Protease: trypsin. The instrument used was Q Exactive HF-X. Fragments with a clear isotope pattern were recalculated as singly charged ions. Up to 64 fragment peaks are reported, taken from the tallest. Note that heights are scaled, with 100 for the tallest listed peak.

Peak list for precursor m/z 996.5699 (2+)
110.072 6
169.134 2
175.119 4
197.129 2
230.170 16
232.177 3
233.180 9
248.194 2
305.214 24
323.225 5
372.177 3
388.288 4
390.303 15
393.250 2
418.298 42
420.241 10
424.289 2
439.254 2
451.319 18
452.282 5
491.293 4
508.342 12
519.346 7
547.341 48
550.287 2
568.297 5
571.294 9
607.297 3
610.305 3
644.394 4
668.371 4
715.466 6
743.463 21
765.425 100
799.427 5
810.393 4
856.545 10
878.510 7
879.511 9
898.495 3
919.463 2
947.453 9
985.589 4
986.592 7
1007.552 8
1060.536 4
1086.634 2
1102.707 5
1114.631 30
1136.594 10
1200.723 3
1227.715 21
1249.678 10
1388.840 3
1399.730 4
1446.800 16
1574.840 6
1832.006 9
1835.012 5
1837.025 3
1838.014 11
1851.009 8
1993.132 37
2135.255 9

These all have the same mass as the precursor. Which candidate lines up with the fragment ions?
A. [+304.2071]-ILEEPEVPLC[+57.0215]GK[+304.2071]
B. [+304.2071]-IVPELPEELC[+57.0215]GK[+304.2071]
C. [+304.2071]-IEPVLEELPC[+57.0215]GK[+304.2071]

Answer: C, [+304.2071]-IEPVLEELPC[+57.0215]GK[+304.2071].

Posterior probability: 99%
Peak labels:
765.425 y4
547.341 b2
418.298 b1
1114.631 b7
305.214 intact tag
1227.715 b8
743.463 b4
451.319 y1
390.303 a1
508.342 y2
1249.678 y8
856.545 b5
1136.594 y7
1007.552 y6
519.346 a2
878.510 y5
1574.840 y11
715.466 a4
568.297 internal-PVLEE
985.589 b6
668.371 y3
644.394 b3
372.177 internal-LEE
439.254 internal-EPVL
169.134 internal-PV-CO
1086.634 a7
197.129 internal-PV